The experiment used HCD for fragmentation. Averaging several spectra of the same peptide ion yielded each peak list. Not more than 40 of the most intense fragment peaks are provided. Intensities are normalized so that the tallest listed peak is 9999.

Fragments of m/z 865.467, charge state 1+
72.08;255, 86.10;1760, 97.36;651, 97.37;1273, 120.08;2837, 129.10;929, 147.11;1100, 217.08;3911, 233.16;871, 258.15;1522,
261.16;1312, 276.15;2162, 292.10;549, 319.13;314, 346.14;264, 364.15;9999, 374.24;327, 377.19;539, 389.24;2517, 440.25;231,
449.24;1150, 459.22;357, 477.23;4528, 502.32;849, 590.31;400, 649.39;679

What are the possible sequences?
SEFLIEK (99%)

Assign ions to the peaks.
147.11 -> y_1, 276.15 -> y_2, 389.24 -> y_3, 502.32 -> y_4, 649.39 -> y_5, 217.08 -> b_2, 364.15 -> b_3, 477.23 -> b_4, 590.31 -> b_5, 129.10 -> y_1-H2O, 258.15 -> y_2-H2O, 459.22 -> b_4-H2O, 449.24 -> a_4, 233.16 -> int FL-CO, 261.16 -> int FL, 374.24 -> int FLI, 86.10 -> imm(L/I), 120.08 -> imm(F)

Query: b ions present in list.
b2, b3, b4 and b5.

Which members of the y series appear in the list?
y1, y2, y3, y4 and y5.

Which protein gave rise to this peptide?
Acetyl-coenzyme A carboxylase carboxyl transferase subunit beta (accD, P0A9Q5), residues 248 to 254.

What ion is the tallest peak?
Identity of m/z 364.15: b_3 - the first 3 residues (SEF), charge 1+.